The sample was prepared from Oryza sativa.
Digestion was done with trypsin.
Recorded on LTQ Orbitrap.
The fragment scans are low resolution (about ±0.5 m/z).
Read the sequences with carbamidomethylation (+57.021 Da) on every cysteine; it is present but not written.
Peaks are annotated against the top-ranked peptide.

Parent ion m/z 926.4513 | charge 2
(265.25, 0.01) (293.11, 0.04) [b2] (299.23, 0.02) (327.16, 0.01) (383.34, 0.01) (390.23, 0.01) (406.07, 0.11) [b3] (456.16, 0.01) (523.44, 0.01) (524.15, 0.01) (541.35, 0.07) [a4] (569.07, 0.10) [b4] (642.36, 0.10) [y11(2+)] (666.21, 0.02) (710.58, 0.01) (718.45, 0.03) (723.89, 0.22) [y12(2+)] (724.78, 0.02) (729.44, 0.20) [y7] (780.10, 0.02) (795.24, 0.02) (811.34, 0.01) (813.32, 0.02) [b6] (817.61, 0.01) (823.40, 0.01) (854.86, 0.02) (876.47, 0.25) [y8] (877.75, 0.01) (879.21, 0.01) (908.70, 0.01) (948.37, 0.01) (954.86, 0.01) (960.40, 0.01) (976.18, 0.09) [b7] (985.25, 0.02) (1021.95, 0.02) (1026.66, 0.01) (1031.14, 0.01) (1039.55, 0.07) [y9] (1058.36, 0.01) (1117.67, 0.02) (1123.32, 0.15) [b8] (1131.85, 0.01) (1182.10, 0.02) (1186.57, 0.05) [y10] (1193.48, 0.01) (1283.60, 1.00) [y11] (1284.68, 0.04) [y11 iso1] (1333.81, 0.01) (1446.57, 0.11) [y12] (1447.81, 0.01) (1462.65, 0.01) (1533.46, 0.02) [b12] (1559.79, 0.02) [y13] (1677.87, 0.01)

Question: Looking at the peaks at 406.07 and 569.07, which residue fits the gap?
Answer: The match is tyrosine (Y): gap 163.00, residue mass 163.06.

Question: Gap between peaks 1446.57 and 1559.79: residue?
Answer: With a residue mass of 113.08, leucine or isoleucine (L/I) matches the gap of 113.22.

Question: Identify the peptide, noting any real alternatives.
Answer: YEIYPFYFPLEAGSR, 99%